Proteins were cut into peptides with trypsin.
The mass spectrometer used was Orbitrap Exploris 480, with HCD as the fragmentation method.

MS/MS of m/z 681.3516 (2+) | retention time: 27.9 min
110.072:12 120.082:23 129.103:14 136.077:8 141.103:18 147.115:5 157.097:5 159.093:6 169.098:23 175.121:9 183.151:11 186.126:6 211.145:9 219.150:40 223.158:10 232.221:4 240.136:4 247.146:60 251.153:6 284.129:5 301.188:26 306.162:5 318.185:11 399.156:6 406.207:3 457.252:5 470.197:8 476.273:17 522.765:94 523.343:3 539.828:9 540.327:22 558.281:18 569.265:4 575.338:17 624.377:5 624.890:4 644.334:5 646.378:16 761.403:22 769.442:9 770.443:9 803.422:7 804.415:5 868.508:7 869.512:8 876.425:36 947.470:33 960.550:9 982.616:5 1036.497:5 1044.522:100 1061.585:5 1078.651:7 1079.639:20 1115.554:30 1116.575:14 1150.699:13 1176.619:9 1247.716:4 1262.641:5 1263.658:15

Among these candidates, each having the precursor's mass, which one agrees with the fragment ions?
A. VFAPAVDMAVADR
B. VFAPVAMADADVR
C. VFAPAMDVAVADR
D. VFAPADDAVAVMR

D, VFAPADDAVAVMR.

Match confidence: very high, 99%
Peak identities:
mz,ion
120.082,immonium F
141.103,internal-AP-CO
169.098,internal-AP
175.121,y1
219.150,a2
240.136,internal-APA
247.146,b2
284.129,internal-PAD
306.162,y2
318.185,b3
399.156,internal-PADD
476.273,y4
522.765,y10++
558.281,y11++
575.338,y5
646.378,y6
761.403,y7
876.425,y8
947.470,y9
1044.522,y10
1115.554,y11
1262.641,y12
Probable co-eluting peptide: IPAPLVAQLGPAGR (2+, m/z 680.41): b2 211.145, y5 457.252, y8 769.442, y9 868.508, y11 1078.651